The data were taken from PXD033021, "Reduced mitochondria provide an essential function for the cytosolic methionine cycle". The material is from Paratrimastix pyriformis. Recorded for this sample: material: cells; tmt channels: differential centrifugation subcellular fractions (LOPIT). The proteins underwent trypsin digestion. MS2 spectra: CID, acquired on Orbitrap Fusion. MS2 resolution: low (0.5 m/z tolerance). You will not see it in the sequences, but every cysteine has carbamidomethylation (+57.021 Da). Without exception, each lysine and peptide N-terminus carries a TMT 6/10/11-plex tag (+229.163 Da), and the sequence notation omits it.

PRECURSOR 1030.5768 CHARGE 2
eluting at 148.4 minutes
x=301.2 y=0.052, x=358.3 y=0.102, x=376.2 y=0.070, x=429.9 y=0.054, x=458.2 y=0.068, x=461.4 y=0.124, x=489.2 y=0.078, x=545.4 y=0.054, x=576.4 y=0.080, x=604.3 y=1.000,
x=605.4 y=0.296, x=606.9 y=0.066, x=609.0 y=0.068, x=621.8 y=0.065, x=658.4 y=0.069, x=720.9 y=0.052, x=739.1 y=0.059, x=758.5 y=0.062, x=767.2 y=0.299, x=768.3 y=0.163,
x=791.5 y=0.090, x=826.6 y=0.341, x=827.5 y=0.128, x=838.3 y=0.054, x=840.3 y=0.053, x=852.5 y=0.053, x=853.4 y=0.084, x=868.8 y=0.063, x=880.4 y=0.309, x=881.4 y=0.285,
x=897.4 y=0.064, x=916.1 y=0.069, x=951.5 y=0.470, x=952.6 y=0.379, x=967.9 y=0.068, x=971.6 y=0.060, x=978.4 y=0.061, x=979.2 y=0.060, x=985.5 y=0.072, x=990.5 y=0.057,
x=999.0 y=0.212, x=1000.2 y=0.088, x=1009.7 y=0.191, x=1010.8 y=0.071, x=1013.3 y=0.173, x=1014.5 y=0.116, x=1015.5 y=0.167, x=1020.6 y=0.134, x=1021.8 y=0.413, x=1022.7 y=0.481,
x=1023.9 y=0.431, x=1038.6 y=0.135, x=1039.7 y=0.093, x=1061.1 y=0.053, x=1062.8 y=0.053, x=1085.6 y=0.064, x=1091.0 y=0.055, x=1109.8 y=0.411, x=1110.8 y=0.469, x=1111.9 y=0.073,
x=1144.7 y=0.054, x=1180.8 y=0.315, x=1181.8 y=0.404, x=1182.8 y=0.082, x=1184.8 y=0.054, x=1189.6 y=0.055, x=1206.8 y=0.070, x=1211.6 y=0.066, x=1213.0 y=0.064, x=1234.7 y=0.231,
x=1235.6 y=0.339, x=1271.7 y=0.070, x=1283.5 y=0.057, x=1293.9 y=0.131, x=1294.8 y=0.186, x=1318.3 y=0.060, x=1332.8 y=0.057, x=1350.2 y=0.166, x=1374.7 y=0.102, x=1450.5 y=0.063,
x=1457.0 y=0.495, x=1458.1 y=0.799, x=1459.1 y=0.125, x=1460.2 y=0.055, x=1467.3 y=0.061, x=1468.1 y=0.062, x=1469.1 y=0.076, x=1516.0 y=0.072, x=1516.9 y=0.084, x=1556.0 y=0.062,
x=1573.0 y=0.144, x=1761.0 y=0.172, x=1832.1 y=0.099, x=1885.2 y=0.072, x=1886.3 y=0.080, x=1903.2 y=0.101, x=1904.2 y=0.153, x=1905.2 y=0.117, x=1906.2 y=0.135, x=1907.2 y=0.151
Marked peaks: 545.4 is y5+, 658.4 is y6+ +L, 826.6 is y8+ +PA, 1022.7 is y10+ +PV, 1109.8 is y11+ +S, 1180.8 is y12+ +A, 1293.9 is y13+ +L, 1457.0 is y14+ +Y, 301.2 is b1+ +A, 358.3 is b2+ +G, 604.3 is b4+ +MD, 880.4 is b6+ +YL, 951.5 is b7+ +A, 1038.6 is b8+ +S, 1234.7 is b10+ +PV, 1516.0 is b13+ +PAL, 1020.6 is b8-H2O+, 461.4 is a3+, 576.4 is a4+, 852.5 is a6+, 1021.8 is precursor-H2O++, 605.4 is b4+ isotope, 827.5 is y8+ isotope, 1039.7 is b8+ isotope, 1516.9 is b13+ isotope
Putative peptide: AGMDYLASPVPALSLGLR
Confidence: very strong
Modifications: only the fixed ones
Intensity explained: 40%
Bond coverage: 10 of 17
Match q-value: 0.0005
Source protein: Tenascin (PAPYR_951, A0ABQ8UT77)
Neutral mass: 2059.139 Da
Termini: one end was not made by the enzyme
Residues whose order the peaks leave open: M3-D4, P9-V10, P11-A12, S14-R18